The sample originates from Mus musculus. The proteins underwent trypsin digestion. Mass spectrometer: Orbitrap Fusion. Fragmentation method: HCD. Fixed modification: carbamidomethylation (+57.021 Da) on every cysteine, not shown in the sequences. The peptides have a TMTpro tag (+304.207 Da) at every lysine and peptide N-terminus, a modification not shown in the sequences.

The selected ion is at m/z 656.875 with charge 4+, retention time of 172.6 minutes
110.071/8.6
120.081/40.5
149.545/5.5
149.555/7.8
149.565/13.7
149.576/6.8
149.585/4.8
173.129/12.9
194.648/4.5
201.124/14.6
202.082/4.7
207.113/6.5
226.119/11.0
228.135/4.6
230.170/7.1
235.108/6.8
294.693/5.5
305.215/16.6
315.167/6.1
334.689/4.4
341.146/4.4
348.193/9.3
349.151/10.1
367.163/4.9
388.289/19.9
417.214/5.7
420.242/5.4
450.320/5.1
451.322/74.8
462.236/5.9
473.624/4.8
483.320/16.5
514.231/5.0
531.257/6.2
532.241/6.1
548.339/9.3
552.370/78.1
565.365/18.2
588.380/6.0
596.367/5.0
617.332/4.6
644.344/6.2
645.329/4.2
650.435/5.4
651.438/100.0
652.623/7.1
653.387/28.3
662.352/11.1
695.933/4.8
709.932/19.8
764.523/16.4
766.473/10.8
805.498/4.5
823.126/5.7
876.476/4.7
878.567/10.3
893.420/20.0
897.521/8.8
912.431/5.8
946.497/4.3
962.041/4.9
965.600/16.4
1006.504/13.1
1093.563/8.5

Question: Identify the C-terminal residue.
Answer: K, lysine.

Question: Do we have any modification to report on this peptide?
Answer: Negative.

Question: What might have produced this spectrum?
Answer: DLKPENLLFDENHK (confident, 99%)

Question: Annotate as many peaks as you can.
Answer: 110.071 -> immonium H | 120.081 -> immonium F | 294.693 -> y2^2+ | 305.215 -> intact tag | 341.146 -> PEN internal | 420.242 -> b1 | 451.322 -> y1 | 483.320 -> b3^2+ | 588.380 -> y2 | 596.367 -> b5^2+ | 652.623 -> precursor-17^4+ | 653.387 -> b6^2+ | 709.932 -> b7^2+ | 766.473 -> b8^2+ | 897.521 -> b10^2+ | 946.497 -> y5 | 962.041 -> b11^2+ | 1093.563 -> y6